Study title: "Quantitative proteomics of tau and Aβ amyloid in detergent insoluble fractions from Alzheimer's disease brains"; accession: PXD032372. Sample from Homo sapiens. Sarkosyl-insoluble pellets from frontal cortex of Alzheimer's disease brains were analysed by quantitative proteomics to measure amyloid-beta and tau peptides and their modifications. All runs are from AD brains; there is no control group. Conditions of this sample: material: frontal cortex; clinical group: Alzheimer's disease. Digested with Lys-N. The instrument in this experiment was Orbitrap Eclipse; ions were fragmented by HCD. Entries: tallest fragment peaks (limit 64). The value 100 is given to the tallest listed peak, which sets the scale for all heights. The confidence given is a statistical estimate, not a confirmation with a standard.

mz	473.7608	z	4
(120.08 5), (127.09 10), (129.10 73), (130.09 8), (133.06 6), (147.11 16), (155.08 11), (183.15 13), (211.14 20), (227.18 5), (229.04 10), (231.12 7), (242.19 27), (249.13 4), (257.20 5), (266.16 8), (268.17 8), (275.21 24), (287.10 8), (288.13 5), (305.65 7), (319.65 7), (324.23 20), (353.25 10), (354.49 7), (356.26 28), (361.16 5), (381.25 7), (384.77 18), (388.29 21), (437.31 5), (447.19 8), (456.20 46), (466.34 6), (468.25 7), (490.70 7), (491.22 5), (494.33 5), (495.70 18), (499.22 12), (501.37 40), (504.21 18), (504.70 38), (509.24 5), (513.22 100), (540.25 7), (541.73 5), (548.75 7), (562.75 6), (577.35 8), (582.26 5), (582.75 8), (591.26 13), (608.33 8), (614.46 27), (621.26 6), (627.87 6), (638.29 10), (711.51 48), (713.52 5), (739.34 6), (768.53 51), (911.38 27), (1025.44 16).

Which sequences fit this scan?
KHNEETGDNVGPLIIKK, probability 0.99

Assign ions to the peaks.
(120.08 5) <?>, (127.09 10) <int. GP-CO>, (129.10 73) <y(1)-H2O>, (130.09 8) <y(1)-NH3>, (133.06 6) <?>, (147.11 16) <y(1)>, (155.08 11) <int. GP>, (183.15 13) <int. PL-CO>, (211.14 20) <int. PL>, (227.18 5) <int. LI>, (229.04 10) <?>, (231.12 7) <?>, (242.19 27) <int. IK>, (249.13 4) <b(2)-NH3>, (257.20 5) <y(2)-H2O>, (266.16 8) <b(2)>, (268.17 8) <int. GPL>, (275.21 24) <y(2)>, (287.10 8) <int. GDN>, (288.13 5) <?>, (305.65 7) <?>, (319.65 7) <b(5)^2+>, (324.23 20) <int. PLI>, (353.25 10) <?>, (354.49 7) <?>, (356.26 28) <y(6)^2+>, (361.16 5) <b(6)-H2O^2+>, (381.25 7) <int. GPLI>, (384.77 18) <y(7)^2+>, (388.29 21) <y(3)>, (437.31 5) <int. PLII>, (447.19 8) <b(8)-H2O^2+>, (456.20 46) <b(8)^2+>, (466.34 6) <?>, (468.25 7) <?>, (490.70 7) <?>, (491.22 5) <?>, (494.33 5) <?>, (495.70 18) <?>, (499.22 12) <?>, (501.37 40) <y(4)>, (504.21 18) <b(9)-H2O^2+>, (504.70 38) <b(9)-NH3^2+>, (509.24 5) <b(4)>, (513.22 100) <b(9)^2+>, (540.25 7) <?>, (541.73 5) <?>, (548.75 7) <?>, (562.75 6) <b(10)^2+>, (577.35 8) <y(11)^2+>, (582.26 5) <b(11)-H2O^2+>, (582.75 8) <b(11)-NH3^2+>, (591.26 13) <b(11)^2+>, (608.33 8) <?>, (614.46 27) <y(5)>, (621.26 6) <b(5)-NH3>, (627.87 6) <y(12)^2+>, (638.29 10) <b(5)>, (711.51 48) <y(6)>, (713.52 5) <?>, (739.34 6) <b(6)>, (768.53 51) <y(7)>, (911.38 27) <b(8)>, (1025.44 16) <b(9)>.

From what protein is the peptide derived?
CDGSH iron-sulfur domain-containing protein 1 (CISD1, Q9NZ45), residues 89 to 105.

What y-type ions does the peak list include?
y1, y2, y3, y4, y5, y6, y7, y11 and y12.